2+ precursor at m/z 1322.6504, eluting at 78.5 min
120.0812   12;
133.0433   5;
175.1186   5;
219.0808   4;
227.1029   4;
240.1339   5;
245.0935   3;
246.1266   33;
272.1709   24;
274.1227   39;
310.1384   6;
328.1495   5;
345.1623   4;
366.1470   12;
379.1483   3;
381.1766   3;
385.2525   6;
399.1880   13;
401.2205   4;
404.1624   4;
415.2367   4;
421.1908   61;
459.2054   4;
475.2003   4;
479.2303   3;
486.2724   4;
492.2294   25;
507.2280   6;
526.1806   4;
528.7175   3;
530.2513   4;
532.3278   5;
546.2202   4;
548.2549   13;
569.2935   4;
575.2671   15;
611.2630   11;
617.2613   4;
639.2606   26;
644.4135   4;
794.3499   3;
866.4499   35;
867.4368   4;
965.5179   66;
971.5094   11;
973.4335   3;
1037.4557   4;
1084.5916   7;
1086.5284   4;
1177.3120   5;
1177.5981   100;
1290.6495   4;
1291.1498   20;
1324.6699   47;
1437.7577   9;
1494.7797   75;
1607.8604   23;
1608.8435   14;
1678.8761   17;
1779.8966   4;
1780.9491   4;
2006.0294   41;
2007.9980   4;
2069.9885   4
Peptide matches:
1. C(+57.02)LFAM(+15.99)PETAIGLFPDVGGGYFLPR (very strong, 99%)
Modifications: carbamidomethylation on C1 and oxidation on M5
Mass error: -0.1 ppm
Intensity explained: 81%
Bond coverage: 16 of 23
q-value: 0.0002
Source protein: 3-hydroxyisobutyryl-CoA hydrolase, mitochondrial (HIBCH, Q6NVY1)
Protein positions: 163-186
Order not shown by the fragments: C1-L2, P6-T8, P14-D15, G17-Y20
Labelled peaks: {"imm(F)": 120.0812, "a(1)": 133.0433, "y(1)": 175.1186, "internal AM(+15.99)": 219.0808, "internal PE": 227.1029, "internal M(+15.99)P": 245.0935, "a(2)": 246.1266, "y(2)": 272.1709, "b(2)": 274.1227, "internal PET-H2O": 310.1384, "internal PET": 328.1495, "internal FAM(+15.99)": 366.1470, "y(3)": 385.2525, "internal PETA": 399.1880, "internal GLFP": 415.2367, "b(3)": 421.1908, "internal LFAM(+15.99)": 479.2303, "b(4)": 492.2294, "y(4)": 532.3278, "internal PETAIG": 569.2935, "b(5)-CH4SO": 575.2671, "b(5)": 639.2606, "y(8)": 866.4499, "y(9)": 965.5179, "b(9)": 1037.4557, "b(10)-CH4SO": 1086.5284, "y(11)": 1177.5981, "precursor-CH4SO²⁺": 1290.6495, "y(12)": 1324.6699, "y(13)": 1437.7577, "y(14)": 1494.7797, "y(15)": 1607.8604, "y(16)": 1678.8761, "y(19)": 2006.0294}

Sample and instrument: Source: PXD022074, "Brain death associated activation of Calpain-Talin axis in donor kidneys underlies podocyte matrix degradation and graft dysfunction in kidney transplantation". The specimen is from Homo sapiens. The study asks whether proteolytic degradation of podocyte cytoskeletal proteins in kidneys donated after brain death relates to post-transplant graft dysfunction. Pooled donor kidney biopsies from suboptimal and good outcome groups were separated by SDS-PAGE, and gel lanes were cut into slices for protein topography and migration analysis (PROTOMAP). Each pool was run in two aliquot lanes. Experimental condition: run type: fraction series; material: kidney cortex biopsy, pooled; fraction: gel slice 16. The digesting enzyme was trypsin. The instrument was Q Exactive HF.